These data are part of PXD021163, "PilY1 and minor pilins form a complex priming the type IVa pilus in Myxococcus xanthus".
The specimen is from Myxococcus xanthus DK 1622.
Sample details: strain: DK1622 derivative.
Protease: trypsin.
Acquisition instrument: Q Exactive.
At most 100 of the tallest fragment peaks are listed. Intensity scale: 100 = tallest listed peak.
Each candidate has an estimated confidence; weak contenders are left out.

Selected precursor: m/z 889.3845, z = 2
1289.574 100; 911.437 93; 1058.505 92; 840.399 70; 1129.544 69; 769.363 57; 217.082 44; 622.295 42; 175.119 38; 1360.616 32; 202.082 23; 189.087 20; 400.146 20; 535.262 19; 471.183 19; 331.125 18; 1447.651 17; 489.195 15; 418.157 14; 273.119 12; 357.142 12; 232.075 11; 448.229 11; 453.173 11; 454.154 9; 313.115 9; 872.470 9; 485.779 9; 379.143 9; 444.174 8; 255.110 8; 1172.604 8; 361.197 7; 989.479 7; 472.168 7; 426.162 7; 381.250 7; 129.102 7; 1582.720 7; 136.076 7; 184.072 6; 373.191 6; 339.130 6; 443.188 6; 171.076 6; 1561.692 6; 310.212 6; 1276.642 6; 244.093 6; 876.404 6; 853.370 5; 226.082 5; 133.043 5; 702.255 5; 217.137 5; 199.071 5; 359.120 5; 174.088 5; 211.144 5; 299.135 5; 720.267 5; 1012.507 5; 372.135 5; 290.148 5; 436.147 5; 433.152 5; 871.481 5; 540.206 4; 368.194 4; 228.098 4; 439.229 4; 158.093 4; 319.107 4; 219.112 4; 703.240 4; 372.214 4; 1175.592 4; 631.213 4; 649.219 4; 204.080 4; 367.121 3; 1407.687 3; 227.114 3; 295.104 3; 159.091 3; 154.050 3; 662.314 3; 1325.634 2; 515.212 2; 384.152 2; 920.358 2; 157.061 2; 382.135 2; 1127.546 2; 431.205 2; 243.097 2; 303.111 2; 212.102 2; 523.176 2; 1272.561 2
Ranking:
- SENSAC[Carbamidomethyl]AFAAFSSSWR [99%]
PTMs: carbamidomethylation on C6; Matched intensity: 79%; Cleavages seen: 14 of 15; Source protein: Lipoprotein (MXAN_5297, Q1D1M5); Protein's organism: Myxococcus xanthus; Observed mass: 1776.754 Da
Peak identities: {"133.043": "imm C(cam)", "158.093": "y(1)-NH3", "159.091": "imm W", "174.088": "internal-NS-CO", "175.119": "y(1)", "184.072": "internal-NS-H2O", "189.087": "a(2)", "199.071": "b(2)-H2O", "202.082": "internal-NS", "204.080": "internal-AC[Carbamidomethyl]-CO", "217.082": "b(2)", "219.112": "internal-AF", "226.082": "internal-EN-H2O", "232.075": "internal-AC[Carbamidomethyl]", "244.093": "internal-EN", "255.110": "internal-NSA-H2O", "273.119": "internal-NSA", "290.148": "internal-AFA", "303.111": "internal-AC[Carbamidomethyl]A", "313.115": "b(3)-H2O", "319.107": "internal-SAC[Carbamidomethyl]", "331.125": "b(3)", "361.197": "y(2)", "379.143": "internal-C[Carbamidomethyl]AF", "400.146": "b(4)-H2O", "418.157": "b(4)", "431.205": "y(3)-NH3", "433.152": "internal-NSAC[Carbamidomethyl]", "448.229": "y(3)", "471.183": "b(5)-H2O", "472.168": "b(5)-NH3", "489.195": "b(5)", "535.262": "y(4)", "622.295": "y(5)", "631.213": "b(6)-H2O", "649.219": "b(6)", "702.255": "b(7)-H2O", "703.240": "b(7)-NH3", "720.267": "b(7)", "769.363": "y(6)", "840.399": "y(7)", "911.437": "y(8)", "920.358": "b(9)-H2O", "1058.505": "y(9)", "1129.544": "y(10)", "1289.574": "y(11)", "1360.616": "y(12)", "1447.651": "y(13)", "1561.692": "y(14)"}